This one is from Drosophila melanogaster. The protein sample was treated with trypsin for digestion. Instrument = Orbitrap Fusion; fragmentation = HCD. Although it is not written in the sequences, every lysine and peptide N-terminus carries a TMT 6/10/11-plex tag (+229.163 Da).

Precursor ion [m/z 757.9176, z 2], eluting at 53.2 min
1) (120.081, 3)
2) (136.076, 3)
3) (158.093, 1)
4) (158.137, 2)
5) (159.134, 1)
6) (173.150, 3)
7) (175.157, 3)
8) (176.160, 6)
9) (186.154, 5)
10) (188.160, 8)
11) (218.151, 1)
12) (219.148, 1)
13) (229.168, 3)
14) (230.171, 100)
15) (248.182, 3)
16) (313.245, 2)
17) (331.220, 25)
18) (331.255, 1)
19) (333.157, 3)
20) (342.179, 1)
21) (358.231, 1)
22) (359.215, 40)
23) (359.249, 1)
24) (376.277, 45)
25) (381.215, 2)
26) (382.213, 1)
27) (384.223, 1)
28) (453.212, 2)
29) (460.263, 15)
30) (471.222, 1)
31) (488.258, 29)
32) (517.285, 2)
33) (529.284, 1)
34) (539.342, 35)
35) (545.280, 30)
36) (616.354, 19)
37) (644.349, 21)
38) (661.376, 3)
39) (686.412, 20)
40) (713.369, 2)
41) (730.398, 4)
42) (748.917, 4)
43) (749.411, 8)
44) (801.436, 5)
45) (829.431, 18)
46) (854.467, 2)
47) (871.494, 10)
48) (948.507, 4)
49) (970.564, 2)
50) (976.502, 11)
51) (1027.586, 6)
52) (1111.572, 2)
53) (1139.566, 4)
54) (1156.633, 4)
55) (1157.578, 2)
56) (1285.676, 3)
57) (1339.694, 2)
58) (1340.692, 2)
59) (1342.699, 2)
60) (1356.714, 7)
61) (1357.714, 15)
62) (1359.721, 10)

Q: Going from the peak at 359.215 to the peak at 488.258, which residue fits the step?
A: Observed difference: 129.043. Matching residue: glutamate (E). Residue mass: 129.043.

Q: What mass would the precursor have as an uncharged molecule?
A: M = (m/z − 1.00728) × 2 = 1513.821 Da.

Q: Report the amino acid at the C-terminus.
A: Lysine (K).

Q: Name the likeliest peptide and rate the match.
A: EEGVNAFYK
Conf.: confident, 99%

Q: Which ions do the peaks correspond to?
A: 120.081 -> imm F, 136.076 -> imm Y, 230.171 -> cleaved tag, 331.220 -> a1, 333.157 -> int(NAF), 342.179 -> int(GVNA), 359.215 -> b1, 359.249 -> y1-NH3, 376.277 -> y1, 460.263 -> a2, 488.258 -> b2, 517.285 -> a3, 539.342 -> y2, 545.280 -> b3, 616.354 -> a4, 644.349 -> b4, 686.412 -> y3, 748.917 -> precursor-H2O++, 749.411 -> precursor-NH3++, 801.436 -> a6, 829.431 -> b6, 854.467 -> y5-NH3, 871.494 -> y5, 948.507 -> a7, 970.564 -> y6, 976.502 -> b7, 1027.586 -> y7, 1111.572 -> a8, 1139.566 -> b8, 1156.633 -> y8

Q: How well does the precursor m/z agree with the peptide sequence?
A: The expected m/z is 757.9164, making the error +1.6 ppm.